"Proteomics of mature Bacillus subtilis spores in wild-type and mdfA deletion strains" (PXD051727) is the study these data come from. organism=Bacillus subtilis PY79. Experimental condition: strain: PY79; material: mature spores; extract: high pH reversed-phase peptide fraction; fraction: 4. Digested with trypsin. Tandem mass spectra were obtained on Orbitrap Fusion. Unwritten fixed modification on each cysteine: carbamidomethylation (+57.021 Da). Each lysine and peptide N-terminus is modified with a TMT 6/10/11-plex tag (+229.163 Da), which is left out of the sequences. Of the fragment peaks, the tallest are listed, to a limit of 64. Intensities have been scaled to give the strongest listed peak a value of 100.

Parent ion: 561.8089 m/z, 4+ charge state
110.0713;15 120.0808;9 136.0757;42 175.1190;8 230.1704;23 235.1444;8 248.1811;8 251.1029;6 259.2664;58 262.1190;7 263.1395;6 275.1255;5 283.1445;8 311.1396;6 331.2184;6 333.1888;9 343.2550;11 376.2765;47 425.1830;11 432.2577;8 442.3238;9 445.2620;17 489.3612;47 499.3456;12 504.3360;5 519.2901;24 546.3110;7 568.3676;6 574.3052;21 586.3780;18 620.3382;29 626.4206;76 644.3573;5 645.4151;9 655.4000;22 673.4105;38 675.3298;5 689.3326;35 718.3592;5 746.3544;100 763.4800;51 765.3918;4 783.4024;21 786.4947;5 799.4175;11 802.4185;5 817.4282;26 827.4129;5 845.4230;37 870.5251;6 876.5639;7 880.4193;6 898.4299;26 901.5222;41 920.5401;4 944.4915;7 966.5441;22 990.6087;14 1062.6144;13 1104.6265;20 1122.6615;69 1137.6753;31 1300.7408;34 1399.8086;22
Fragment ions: 110.0713 is Imm-H, 120.0808 is Imm-F, 136.0757 is Imm-Y, 230.1704 is whole tag, 235.1444 is internal VY-CO, 262.1190 is internal FN, 263.1395 is internal VY, 275.1255 is internal HH, 283.1445 is internal YF-CO, 311.1396 is internal YF, 331.2184 is b1, 376.2765 is y1, 425.1830 is internal YFN, 445.2620 is b2, 489.3612 is y2, 546.3110 is a3, 574.3052 is b3, 626.4206 is y3, 689.3326 is b4, 718.3592 is a5, 746.3544 is b5, 763.4800 is y4, 817.4282 is a6, 827.4129 is b6-H2O, 845.4230 is b6, 876.5639 is y5, 944.4915 is b7, 990.6087 is y6, 1137.6753 is y7, 1300.7408 is y8, 1399.8086 is y9
Candidate peptides:
1. TNEDGVVYFNIHHIK	confident, 99%
Modifications: only the fixed ones
Formula: C97[13C]8H160N24[15N]2O28
Error: -1.8 ppm
Bonds covered: 14 of 14
Source protein: Spore coat protein B (cotB, P07789)
Position in protein: 129-143
Termini: one end was not made by the enzyme